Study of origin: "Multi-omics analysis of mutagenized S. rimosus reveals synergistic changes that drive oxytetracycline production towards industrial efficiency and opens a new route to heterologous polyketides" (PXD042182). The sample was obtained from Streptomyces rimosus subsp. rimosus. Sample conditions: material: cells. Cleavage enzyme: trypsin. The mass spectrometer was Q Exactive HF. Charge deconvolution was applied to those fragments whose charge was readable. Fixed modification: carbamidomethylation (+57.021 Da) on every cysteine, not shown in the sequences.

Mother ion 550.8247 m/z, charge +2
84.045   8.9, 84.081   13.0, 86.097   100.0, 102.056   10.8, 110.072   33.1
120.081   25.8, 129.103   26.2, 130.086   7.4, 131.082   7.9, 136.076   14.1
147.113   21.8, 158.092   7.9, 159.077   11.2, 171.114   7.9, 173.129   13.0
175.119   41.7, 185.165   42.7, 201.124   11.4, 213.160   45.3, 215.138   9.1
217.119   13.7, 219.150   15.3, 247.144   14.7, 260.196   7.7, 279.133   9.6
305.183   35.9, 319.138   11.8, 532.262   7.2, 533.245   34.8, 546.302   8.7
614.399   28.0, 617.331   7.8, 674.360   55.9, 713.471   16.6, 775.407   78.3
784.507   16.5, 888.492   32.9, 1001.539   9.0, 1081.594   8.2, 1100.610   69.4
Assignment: VLITGATGGVGR
Confidence: very strong
Other contenders: none
Formula: C47H85N15O15
Calculated monoisotopic mass: 1099.6350 Da
Backbone bonds with an ion: 5 of 11
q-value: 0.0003
Stretches of unproven order: V1-L2, G5-A6, T7-G11
Explained peaks: 86.097 [Imm-L/I], 775.407 [y(9)], 674.360 [y(8)], 213.160 [b(2)], 185.165 [a(2)], 175.119 [y(1)], 888.492 [y(10)], 159.077 [int. TG], 215.138 [int. IT], 546.302 [y(6)], 131.082 [int. TG-CO], 158.092 [y(1)-NH3]